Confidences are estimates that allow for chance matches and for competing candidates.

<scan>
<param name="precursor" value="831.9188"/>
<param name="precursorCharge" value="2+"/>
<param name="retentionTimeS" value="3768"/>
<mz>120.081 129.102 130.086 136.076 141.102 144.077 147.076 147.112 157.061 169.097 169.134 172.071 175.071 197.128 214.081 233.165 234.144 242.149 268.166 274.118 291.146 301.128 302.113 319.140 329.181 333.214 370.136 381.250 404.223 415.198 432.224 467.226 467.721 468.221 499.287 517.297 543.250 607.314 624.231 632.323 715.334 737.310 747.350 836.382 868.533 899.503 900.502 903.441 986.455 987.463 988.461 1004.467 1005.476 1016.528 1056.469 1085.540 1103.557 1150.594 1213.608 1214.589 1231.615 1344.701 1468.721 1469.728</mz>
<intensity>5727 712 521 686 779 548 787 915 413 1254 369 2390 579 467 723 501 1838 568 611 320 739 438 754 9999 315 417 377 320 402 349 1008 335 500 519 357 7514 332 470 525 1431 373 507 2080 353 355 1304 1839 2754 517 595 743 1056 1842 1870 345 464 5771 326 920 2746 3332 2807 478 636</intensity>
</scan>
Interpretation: NGFIQSLK[Formyl]DDPSVSK (0.90)
Chemical formula: C72H115N19O26 | Calculated mass: 1661.8261 Da | Precursor mass error: -1.8 ppm | Taxon: Staphylococcus aureus | Observed mass: 1661.823 Da | Order not shown by the fragments: N1-G2, P11-S12
Fragment matches: immonium F = 120.081, y1-18 = 129.102, y1-17 = 130.086, a2 = 144.077, y1 = 147.112, b2 = 172.071, y2 = 234.144, internal-IQ = 242.149, a3 = 291.146, b3-18 = 301.128, b3-17 = 302.113, b3 = 319.140, internal-IQS = 329.181, y3 = 333.214, b4-17 = 415.198, b4 = 432.224, y5-18 = 499.287, y5 = 517.297, b5-17 = 543.250, y6 = 632.323, y7 = 747.350, y8 = 903.441, y9 = 1016.528, y10-18 = 1085.540, y10 = 1103.557, y11-18 = 1213.608, y11-17 = 1214.589, y11 = 1231.615, y12 = 1344.701

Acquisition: Sample from Homo sapiens. Experimental condition: material: breast cancer cells. The digestion used trypsin. Fragmentation: HCD; instrument: Q Exactive HF.